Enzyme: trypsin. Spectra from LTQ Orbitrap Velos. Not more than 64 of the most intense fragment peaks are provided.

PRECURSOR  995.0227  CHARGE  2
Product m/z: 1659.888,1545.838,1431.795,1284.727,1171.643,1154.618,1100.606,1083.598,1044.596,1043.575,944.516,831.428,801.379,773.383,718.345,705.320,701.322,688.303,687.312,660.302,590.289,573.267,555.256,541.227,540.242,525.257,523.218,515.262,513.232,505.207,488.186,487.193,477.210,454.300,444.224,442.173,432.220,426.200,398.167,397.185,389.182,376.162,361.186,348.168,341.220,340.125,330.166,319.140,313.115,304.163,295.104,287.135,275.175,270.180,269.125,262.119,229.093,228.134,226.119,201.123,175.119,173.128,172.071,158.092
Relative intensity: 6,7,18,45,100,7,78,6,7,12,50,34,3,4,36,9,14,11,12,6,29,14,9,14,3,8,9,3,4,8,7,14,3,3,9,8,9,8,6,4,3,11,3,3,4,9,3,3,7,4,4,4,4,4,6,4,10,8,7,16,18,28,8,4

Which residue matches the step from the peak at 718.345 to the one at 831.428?
The match is leucine or isoleucine (L/I): gap 113.083, residue mass 113.084.

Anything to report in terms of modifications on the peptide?
Negative.

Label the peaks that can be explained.
- 158.092: y1-NH3
- 172.071: internal GN
- 173.128: a2
- 175.119: y1
- 201.123: b2
- 228.134: internal AGV
- 229.093: internal GGN
- 262.119: internal NF
- 270.180: internal GVL
- 287.135: y2-NH3
- 304.163: y2
- 319.140: internal GNF
- 330.166: b3
- 341.220: internal IAGV
- 376.162: internal GGNF
- 426.200: b5-H2O
- 432.220: y3
- 454.300: internal VLIQ
- 515.262: y4-H2O
- 540.242: b6-H2O
- 541.227: b6-NH3
- 573.267: y5-NH3
- 590.289: y5
- 687.312: b7-H2O
- 701.322: y6-NH3
- 705.320: b7
- 718.345: y6
- 801.379: b8-NH3
- 831.428: y7
- 944.516: y8
- 1043.575: y9
- 1100.606: y10
- 1154.618: y11-NH3
- 1171.643: y11
- 1284.727: y12
- 1431.795: y13
- 1545.838: y14
- 1659.888: y16

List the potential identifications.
{"SLEGGNFIAGVLIQGTQER": "confident, 99%"}